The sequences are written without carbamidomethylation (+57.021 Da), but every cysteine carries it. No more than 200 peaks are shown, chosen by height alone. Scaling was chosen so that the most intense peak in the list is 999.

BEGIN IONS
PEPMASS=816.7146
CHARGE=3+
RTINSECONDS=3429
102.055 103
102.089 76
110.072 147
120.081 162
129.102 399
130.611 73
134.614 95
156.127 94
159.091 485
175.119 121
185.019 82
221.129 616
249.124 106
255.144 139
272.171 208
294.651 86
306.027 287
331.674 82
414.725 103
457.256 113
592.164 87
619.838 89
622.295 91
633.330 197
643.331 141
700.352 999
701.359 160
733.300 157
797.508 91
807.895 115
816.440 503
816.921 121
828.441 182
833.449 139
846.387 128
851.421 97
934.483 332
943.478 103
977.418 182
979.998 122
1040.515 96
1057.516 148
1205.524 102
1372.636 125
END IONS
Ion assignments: y(1) +R at 175.119; y(2) +P at 272.171; y(4) +GQ at 457.256; y(5) +W at 643.331; y(6) +G at 700.352; y(7) +K at 828.441; y(7)++ at 414.725; y(8) +D at 943.478; y(9) +N at 1057.516; y(10)++ +W at 622.295; y(11) +E at 1372.636; b(2) +TF at 249.124; b(6) at 733.300; b(7) +L at 846.387; b(8) +M at 977.418; b(10) +VE at 1205.524; y(2)-NH3 at 255.144; a(2) at 221.129; imm(E) at 102.055; imm(H) at 110.072; imm(F) at 120.081; imm(W) at 159.091; y(6) isotope at 701.359
Assignment: TFTDHMLMVEWNDKGWGQPR - confident, 99%
Mods: none; Calculated mass: 2447.1151 Da; Precursor error: +2.8 ppm; Intensity explained: 60%; Bonds covered: 14 of 19; Protein match: Branched-chain-amino-acid aminotransferase, mitochondrial (BCAT2, O15382); Protein's organism: Homo sapiens; Neutral mass: 2447.122 Da; Order taken from the database: T1-F2, T3-M6, G17-Q18

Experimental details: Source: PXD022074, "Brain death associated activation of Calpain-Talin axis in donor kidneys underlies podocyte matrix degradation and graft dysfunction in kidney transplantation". The sample under study is from Homo sapiens. Conditions of this sample: run type: fraction series; material: kidney cortex biopsy, pooled; fraction: gel slice 16. Cleavage enzyme: trypsin. Measurements were performed with Q Exactive HF as the instrument.